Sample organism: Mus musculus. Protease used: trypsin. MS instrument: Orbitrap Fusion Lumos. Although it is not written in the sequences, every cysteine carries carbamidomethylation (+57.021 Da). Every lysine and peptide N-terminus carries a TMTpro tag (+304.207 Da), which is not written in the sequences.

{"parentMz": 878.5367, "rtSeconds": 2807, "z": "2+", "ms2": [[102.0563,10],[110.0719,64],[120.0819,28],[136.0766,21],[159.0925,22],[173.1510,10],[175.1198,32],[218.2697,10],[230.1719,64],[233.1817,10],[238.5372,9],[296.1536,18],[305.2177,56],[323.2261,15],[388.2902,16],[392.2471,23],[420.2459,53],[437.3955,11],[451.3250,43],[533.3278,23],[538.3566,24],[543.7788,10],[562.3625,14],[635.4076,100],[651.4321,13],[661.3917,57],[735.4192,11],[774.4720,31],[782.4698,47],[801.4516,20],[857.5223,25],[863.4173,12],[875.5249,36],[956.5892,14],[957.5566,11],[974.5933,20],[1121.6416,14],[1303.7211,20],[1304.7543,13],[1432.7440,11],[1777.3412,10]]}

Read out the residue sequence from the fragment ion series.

Taking the precursor at m/z 878.5367 with its charge of 2+, we get a neutral mass of 1755.059 Da.

Reading the y ions from the C-terminus, with water plus a proton (19.018) as the start:
y1 451.3250: +432.3072 = K(+304.21)
y2 538.3566: +87.0316 = S
y3 635.4076: +97.0510 = P
y4 782.4698: +147.0622 = F
The whole peptide (MH+) lies 973.60 above the last y ion, matching a stretch that the mass alone does not identify

The b series goes from the N-terminus, and its starting value is a proton (1.007):
b1 420.2459: +419.2386 = D with the terminal +304.21
b2 533.3278: +113.0819 = L/I
b3 661.3917: +128.0639 = Q
b4 774.4720: +113.0803 = L/I
b5 875.5249: +101.0529 = T
b6 974.5933: +99.0684 = V

For the matched peptide, DIQLTVFPSK, the calculated mass is 1755.043 Da. The ladders do not distinguish L from I.

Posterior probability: 99%
Fragment assignments:
- 635.4076: y(3)
- 661.3917: b(3)
- 305.2177: whole tag
- 420.2459: b(1)
- 782.4698: y(4)
- 451.3250: y(1)
- 875.5249: b(5)
- 774.4720: b(4)
- 120.0819: imm F
- 857.5223: b(5)-18
- 538.3566: y(2)
- 533.3278: b(2)
- 392.2471: a(1)
- 974.5933: b(6)
- 956.5892: b(6)-18
- 1121.6416: b(7)
- 957.5566: b(6)-17